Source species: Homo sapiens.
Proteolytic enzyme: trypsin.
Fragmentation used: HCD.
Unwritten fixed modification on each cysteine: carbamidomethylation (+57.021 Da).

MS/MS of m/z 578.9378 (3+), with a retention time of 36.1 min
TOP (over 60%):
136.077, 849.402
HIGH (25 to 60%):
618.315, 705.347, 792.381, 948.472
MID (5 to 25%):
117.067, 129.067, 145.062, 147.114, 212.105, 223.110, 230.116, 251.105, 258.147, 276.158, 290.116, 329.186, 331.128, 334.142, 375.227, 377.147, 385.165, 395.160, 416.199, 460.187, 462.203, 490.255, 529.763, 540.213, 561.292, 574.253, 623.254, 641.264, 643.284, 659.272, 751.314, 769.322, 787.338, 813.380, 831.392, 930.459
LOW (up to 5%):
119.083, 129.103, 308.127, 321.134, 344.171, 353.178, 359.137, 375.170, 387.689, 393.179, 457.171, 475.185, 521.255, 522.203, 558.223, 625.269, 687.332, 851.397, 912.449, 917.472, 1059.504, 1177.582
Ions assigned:
849.402	y9
136.077	Y immonium
618.315	y6
705.347	y7
792.381	y8
948.472	y10
831.392	y9-H2O
230.116	int. TQ
223.110	int. SY-CO
145.062	b2
290.116	b3-H2O
251.105	int. SY
769.322	b7-H2O
930.459	y10-H2O
375.227	y3
490.255	y4
561.292	y5
117.067	a2
276.158	y2
258.147	y2-H2O
377.147	b4-H2O
416.199	y9-H2O²⁺
129.067	int. GA
641.264	b6-H2O
540.213	b5-H2O
147.114	y1
395.160	b4
787.338	b7
329.186	int. TQV
212.105	int. TQ-H2O
659.272	b6
529.763	y11-H2O²⁺
331.128	int. SGAD
353.178	y7²⁺
387.689	y8-H2O²⁺
1059.504	y11-NH3
393.179	int. YTQ
687.332	y7-H2O
129.103	y1-H2O
375.170	int. YTQ-H2O
1177.582	y12
344.171	y7-H2O²⁺
308.127	b3
558.223	b5
First choice: GSYSYTQVGSSGADVEK (confident, 99%)
Modifications: none; Chemical formula: C73H111N19O30; Precursor mass error: +9.9 ppm; Source protein: Spermine oxidase (SMOX, Q9NWM0); Position in protein: 480-496; Precursor neutral mass: 1733.792 Da; Residues whose order the peaks leave open: G1-S2